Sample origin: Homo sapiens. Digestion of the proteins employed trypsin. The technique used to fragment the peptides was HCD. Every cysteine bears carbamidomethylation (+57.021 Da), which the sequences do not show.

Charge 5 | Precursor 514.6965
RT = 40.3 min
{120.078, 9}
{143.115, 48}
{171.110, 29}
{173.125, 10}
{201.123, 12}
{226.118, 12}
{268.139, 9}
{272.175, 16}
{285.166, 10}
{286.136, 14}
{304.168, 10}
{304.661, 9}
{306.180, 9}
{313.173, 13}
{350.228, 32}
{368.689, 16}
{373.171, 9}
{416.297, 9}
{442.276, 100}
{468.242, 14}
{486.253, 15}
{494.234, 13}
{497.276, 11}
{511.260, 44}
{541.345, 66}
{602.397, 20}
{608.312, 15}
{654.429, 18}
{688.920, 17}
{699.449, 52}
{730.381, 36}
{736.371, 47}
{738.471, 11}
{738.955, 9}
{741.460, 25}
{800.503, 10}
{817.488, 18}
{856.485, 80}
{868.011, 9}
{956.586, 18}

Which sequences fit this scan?
  QRPEPQVTGTVGLHLGVTPSVIRK - 0.99

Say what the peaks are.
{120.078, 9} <?>
{143.115, 48} <?>
{171.110, 29} <?>
{173.125, 10} <?>
{201.123, 12} <?>
{226.118, 12} <?>
{268.139, 9} <b2-NH3>
{272.175, 16} <?>
{285.166, 10} <b2>
{286.136, 14} <?>
{304.168, 10} <?>
{304.661, 9} <b5 2+>
{306.180, 9} <?>
{313.173, 13} <?>
{350.228, 32} <y6 2+>
{368.689, 16} <b6 2+>
{373.171, 9} <?>
{416.297, 9} <y3>
{442.276, 100} <?>
{468.242, 14} <?>
{486.253, 15} <?>
{494.234, 13} <b4-NH3>
{497.276, 11} <?>
{511.260, 44} <b4>
{541.345, 66} <?>
{602.397, 20} <y5>
{608.312, 15} <b5>
{654.429, 18} <?>
{688.920, 17} <y13 2+>
{699.449, 52} <y6>
{730.381, 36} <?>
{736.371, 47} <b6>
{738.471, 11} <?>
{738.955, 9} <?>
{741.460, 25} <?>
{800.503, 10} <y7>
{817.488, 18} <y16 2+>
{856.485, 80} <?>
{868.011, 9} <y17 2+>
{956.586, 18} <y9>

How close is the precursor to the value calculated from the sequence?
m/z (calc) = 514.6973; error = -1.5 ppm.

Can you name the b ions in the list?
b2, b4, b5 and b6.